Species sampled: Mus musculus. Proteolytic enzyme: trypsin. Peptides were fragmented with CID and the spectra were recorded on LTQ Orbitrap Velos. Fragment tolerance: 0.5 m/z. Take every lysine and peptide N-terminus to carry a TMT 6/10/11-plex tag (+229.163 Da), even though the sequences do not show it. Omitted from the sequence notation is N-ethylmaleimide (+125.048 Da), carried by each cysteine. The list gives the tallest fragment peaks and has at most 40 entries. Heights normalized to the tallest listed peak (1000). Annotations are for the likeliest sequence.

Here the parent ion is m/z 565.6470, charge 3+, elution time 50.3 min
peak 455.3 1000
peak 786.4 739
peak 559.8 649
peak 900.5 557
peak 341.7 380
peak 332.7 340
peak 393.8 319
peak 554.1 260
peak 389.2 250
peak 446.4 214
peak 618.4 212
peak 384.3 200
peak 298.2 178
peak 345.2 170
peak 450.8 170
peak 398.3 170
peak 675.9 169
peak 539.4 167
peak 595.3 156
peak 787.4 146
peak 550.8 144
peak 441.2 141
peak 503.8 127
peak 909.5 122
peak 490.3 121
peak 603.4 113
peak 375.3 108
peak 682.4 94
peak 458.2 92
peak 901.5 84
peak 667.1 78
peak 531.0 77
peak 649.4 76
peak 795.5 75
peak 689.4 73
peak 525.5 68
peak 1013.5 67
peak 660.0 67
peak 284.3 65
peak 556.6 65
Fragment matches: 490.3 [y4] | 618.4 [y5 +Q] | 689.4 [y6 +A] | 786.4 [y7 +P] | 393.8 [y7^2+] | 900.5 [y8 +N] | 450.8 [y8^2+] | 1013.5 [y9 +I] | 550.8 [y10^2+ +S] | 675.9 [y12^2+ +IH] | 458.2 [b2 +DI] | 595.3 [b3 +H] | 298.2 [b3^2+] | 682.4 [b4 +S] | 341.7 [b4^2+] | 795.5 [b5 +I] | 398.3 [b5^2+] | 909.5 [b6 +N] | 455.3 [b6^2+] | 503.8 [b7^2+ +P] | 539.4 [b8^2+ +A] | 603.4 [b9^2+ +Q] | 660.0 [b10^2+ +L] | 667.1 [y12-H2O^2+] | 446.4 [b6-H2O^2+] | 345.2 [b1 or y6^2+] | 559.8 [p-H2O^3+] | 787.4 [y7 isotope] | 901.5 [y8 isotope]
Best hit: DIHSINPAQLMAR, 0.99
Modified residues: only the fixed ones
Molecular formula: C70[13C]4H124N21[15N]O21S
Precursor error: +3.2 ppm
Share of listed intensity explained: 80%
Cleavages seen: 10 of 12
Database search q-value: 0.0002
Observed mass: 1693.919 Da
Order not fixed by the main ion series: M11-R13